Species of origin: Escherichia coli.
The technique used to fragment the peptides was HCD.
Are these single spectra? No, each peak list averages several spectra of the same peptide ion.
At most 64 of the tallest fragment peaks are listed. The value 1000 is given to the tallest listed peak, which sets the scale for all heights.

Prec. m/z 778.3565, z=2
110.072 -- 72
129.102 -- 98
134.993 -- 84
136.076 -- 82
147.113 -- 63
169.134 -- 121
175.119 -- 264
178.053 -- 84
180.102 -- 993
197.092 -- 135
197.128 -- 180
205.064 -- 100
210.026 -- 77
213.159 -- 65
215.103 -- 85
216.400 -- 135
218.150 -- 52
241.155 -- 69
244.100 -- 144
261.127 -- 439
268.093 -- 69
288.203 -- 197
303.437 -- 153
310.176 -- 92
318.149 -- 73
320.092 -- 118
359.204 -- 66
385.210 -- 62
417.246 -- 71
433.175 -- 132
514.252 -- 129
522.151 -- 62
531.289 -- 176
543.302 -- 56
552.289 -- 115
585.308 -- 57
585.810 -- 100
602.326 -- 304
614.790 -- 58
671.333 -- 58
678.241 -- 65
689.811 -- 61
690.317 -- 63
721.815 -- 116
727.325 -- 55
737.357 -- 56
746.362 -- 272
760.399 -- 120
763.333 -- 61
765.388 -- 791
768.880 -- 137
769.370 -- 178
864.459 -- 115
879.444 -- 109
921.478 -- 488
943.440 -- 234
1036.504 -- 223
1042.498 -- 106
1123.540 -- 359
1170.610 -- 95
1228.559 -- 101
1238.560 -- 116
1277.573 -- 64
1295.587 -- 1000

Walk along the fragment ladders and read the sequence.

The neutral mass of the precursor (m/z 778.3565, 2+) is 1554.698 Da.

y fragments, read from the C-terminus, starting with one water and one proton (19.018):
y1 175.119: +156.101 = R
y2 288.203: +113.084 = L/I
y3 417.246: +129.043 = E
y4 531.289: +114.043 = N
y5 602.326: +71.037 = A
y6 765.388: +163.062 = Y
y7 864.459: +99.071 = V
y8 921.478: +57.019 = G
y9 1036.504: +115.026 = D
y10 1123.540: +87.036 = S
y11 1238.560: +115.020 = D
y12 1295.587: +57.027 = G
Delta (MH+ - last y): 260.12 = a gap (could be L/I + M(+15.99), or P + Y, in either order)

b ladder from the N-terminus, baseline proton = 1.007:
b2 261.127: +260.120 = a gap (could be L/I + M(+15.99), or P + Y, in either order)
b3 318.149: +57.022 = G
b4 433.175: +115.026 = D

These singly charged ions give only part of the sequence: [260.120]GDSDGVYANELR. Each L may be isoleucine.

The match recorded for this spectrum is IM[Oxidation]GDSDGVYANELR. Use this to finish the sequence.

Gap 260.120 -> IM[Oxidation] (260.119)
Its calculated mass is 1554.698 Da, and the precursor gives 1554.698.

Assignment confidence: 0.99
Labelled peaks: y12 (1295.587), y6 (765.388), y8 (921.478), b2 (261.127), y10 (1123.540), y5 (602.326), precursor-CH4SO^2 (746.362), y1 (175.119), y9 (1036.504), y2 (288.203), b2-CH4SO (197.128), y4 (531.289), b4 (433.175), M[Oxidation]GD internal (320.092), y13^2 (721.815), y11 (1238.560), y7 (864.459), M[Oxidation]G internal (205.064), immonium Y (136.076), b3 (318.149), y3 (417.246), y12-H2O (1277.573), y13-CH4SO^2 M+1 (690.317), y13-CH4SO^2 (689.811), b8-CH4SO (727.325)